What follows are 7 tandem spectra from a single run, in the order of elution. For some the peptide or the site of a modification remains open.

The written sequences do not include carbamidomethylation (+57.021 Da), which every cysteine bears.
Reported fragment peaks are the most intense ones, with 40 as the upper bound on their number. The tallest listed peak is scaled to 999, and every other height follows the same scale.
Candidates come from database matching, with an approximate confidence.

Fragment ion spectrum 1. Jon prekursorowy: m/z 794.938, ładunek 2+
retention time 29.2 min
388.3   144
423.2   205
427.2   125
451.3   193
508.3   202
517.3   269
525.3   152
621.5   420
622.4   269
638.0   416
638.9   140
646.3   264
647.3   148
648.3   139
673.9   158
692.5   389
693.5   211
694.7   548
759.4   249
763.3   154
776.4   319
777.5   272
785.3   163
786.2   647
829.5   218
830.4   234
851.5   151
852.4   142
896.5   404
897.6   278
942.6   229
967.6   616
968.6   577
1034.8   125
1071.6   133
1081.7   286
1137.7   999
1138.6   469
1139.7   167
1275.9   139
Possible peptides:
  TVLHGIAHIEEVNR with an M+1 precursor: 0.99
Matched intensity: 62%
Cleavages seen: 10 of 13
Labelled peaks: {"y3": 388.3, "a4": 423.2, "b4": 451.3, "b5": 508.3, "y4": 517.3, "b6": 621.5, "y11^2": 638.0, "y5": 646.3, "y5 M+1": 647.3, "b7": 692.5, "b7 M+1": 693.5, "y12^2": 694.7, "y6": 759.4, "b8": 829.5, "y7": 896.5, "y7 M+1": 897.6, "b9": 942.6, "y8": 967.6, "b10": 1071.6, "y10": 1137.7, "y10 M+1": 1138.6}

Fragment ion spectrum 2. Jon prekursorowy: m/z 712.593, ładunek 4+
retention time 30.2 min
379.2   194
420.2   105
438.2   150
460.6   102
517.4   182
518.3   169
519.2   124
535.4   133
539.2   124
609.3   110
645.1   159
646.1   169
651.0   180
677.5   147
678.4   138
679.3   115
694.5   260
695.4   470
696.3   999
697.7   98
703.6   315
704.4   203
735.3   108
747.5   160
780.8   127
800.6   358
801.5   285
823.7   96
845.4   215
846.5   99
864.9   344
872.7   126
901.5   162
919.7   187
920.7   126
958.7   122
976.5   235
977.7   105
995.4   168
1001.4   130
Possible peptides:
  CAFEVAAHDQGAHVTYLGPSGSHIGHK with an M+1 precursor: 0.90
Matched intensity: 16%
Cleavages seen: 5 of 26
Labelled peaks: {"b3": 379.2, "y13^2": 677.5, "y7": 735.3, "b14^2 or y22^3": 747.5, "y9-H2O": 901.5, "y10": 976.5, "y10 M+1": 977.7, "b9": 1001.4}

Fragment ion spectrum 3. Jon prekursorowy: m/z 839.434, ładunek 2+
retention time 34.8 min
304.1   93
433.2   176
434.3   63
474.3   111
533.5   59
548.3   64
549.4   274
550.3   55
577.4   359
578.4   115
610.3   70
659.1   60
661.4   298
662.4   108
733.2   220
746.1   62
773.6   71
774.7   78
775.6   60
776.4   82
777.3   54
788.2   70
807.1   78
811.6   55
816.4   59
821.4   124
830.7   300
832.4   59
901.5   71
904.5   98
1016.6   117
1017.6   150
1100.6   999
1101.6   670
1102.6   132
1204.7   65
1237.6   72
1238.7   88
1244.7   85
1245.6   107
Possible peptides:
  IVLNHPVQDLDEER with an M+1 precursor: 0.98
Matched intensity: 69%
Cleavages seen: 9 of 13
Labelled peaks: {"y2": 304.1, "y3": 433.2, "y3 M+1": 434.3, "y4": 548.3, "a5": 549.4, "b5": 577.4, "b5 M+1": 578.4, "y10-H2O^2": 610.3, "y5": 661.4, "y5 M+1": 662.4, "y12^2": 733.2, "b7": 773.6, "y6": 776.4, "b8": 901.5, "y7": 904.5, "b9": 1016.6, "y9": 1100.6, "y9 M+1": 1101.6, "y10": 1237.6, "b11": 1244.7}

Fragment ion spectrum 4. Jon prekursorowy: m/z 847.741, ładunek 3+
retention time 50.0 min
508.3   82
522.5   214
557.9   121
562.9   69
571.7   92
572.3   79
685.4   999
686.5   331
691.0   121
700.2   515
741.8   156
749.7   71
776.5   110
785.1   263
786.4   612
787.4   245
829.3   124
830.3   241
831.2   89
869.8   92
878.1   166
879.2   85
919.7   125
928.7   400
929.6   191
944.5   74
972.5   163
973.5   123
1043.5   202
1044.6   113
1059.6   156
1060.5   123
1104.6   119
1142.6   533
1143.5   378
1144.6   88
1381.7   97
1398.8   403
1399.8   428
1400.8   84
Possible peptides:
  YAHSGAGGENVVPELSWTPGPEGTK with an M+1 precursor: 0.85
  another sequence or form: 0.15
Matched intensity: 86%
Cleavages seen: 8 of 24
From protein: Phosphatidylethanolamine-binding protein (L860_06590, A0A9X5R3N1)
Labelled peaks: {"b11^2": 522.5, "b12-H2O^2": 562.9, "b12^2": 571.7, "y7": 685.4, "y7 M+1": 686.5, "y13-H2O^2": 691.0, "y13^2": 700.2, "b15^2": 741.8, "y14^2": 749.7, "b16^2": 785.1, "y8": 786.4, "y8 M+1": 787.4, "b9": 830.3, "b9 M+1": 831.2, "b17^2": 878.1, "b18-H2O^2": 919.7, "b18^2": 928.7, "b10": 944.5, "y9": 972.5, "y9 M+1": 973.5, "b11": 1043.5, "b11 M+1": 1044.6, "y10": 1059.6, "y10 M+1": 1060.5, "b12": 1142.6, "b12 M+1": 1143.5, "y13-NH3": 1381.7, "y13": 1398.8, "y13 M+1": 1399.8}

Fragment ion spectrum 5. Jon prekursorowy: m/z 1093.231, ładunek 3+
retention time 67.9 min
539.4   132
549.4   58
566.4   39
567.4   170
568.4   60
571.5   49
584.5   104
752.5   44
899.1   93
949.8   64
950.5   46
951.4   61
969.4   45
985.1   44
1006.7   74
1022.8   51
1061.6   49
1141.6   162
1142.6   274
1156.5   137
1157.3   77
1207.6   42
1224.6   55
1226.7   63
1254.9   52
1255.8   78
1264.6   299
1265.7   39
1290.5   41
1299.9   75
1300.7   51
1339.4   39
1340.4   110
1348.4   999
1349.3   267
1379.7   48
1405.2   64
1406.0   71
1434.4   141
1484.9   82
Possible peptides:
  VLVTGNPANTN[+0.9840]ALIAATNATDIPNDHFAALTR: 0.30
  VLVTGNPAN[+0.9840]TNALIAATNATDIPNDHFAALTR: 0.25
  VLVTGNPANTNALIAATN[+0.9840]ATDIPNDHFAALTR: 0.10
  VLVTGNPANTNALIAATNATDIPN[+0.9840]DHFAALTR: 0.10
  another sequence or form: 0.25
The fragments leave the site open.
Labelled peaks, taking the likeliest candidate: {"b6-H2O": 566.4, "b6-NH3": 567.4, "b6-NH3 M+1": 568.4, "y10^2": 571.5, "b6": 584.5, "y26^3": 899.1, "y19^2": 1006.7, "y10": 1141.6, "y22^2": 1156.5, "b14": 1379.7}

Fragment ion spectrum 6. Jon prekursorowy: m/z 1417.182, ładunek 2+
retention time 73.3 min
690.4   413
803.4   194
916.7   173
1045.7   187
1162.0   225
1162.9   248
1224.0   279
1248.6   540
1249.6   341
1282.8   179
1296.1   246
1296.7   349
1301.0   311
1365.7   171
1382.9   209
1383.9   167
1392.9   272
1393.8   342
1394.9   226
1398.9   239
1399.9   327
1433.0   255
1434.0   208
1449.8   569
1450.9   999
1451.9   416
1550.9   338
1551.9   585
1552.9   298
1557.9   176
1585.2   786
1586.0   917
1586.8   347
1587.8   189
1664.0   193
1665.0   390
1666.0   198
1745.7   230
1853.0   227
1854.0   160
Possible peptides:
  YVVTDVTSDGMLTGPSYELLGQVCAR with an M+2 precursor: 0.90
Matched intensity: 21%
Cleavages seen: 8 of 25
From protein: 1-(5-phosphoribosyl)-5-[(5-phosphoribosylamino)methylideneamino] imidazole-4-carboxamide isomerase (hisA, U1FEH9)
Labelled peaks: {"y6": 690.4, "y7": 803.4, "y8": 916.7, "y9": 1045.7, "b13": 1382.9, "b13 M+1": 1383.9, "y12": 1392.9, "y13": 1449.8, "y14": 1550.9, "y15": 1664.0}

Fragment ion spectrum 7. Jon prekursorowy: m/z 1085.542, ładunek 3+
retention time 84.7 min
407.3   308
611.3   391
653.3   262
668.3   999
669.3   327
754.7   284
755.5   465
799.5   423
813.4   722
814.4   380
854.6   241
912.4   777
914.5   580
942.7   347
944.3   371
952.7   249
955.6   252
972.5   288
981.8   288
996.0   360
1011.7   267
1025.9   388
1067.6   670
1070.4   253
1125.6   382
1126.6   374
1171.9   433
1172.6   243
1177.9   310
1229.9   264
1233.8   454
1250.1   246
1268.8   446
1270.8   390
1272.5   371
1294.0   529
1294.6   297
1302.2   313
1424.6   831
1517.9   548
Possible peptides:
  DAGYPPLVTPSSQIVGTQAVFNVLMGN[+0.9840]GEYK with an M+1 precursor: 0.35
  DAGYPPLVTPSSQIVGTQ[+0.9840]AVFNVLMGN[+0.9840]GEYK: 0.25
  DAGYPPLVTPSSQ[+0.9840]IVGTQAVFNVLMGN[+0.9840]GEYK: 0.20
  another sequence or form: 0.20
From protein: Oxaloacetate decarboxylase (H641_04583, U1FCV3)
Labelled peaks, taking the likeliest candidate: {"b4": 407.3, "y5": 611.3, "y6": 668.3, "y6 M+1": 669.3, "b15-H2O^2": 754.7, "y7": 799.5, "b8": 813.4, "b8 M+1": 814.4, "y8": 912.4, "b9 or y17^2": 914.5, "b10 or y9": 1011.7, "a11 or y20-NH3^2": 1070.4, "y10": 1125.6, "b23^2": 1171.9, "y24^2": 1270.8, "y11": 1272.5, "b25^2": 1294.0, "y27^2": 1424.6}

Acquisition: Species sampled: Cutibacterium granulosum DSM 20700. Proteins were proteolysed with trypsin. MS/MS on Orbitrap Fusion Lumos, fragmentation by CID. Fragments were measured at unit resolution, so match them within 0.5 m/z.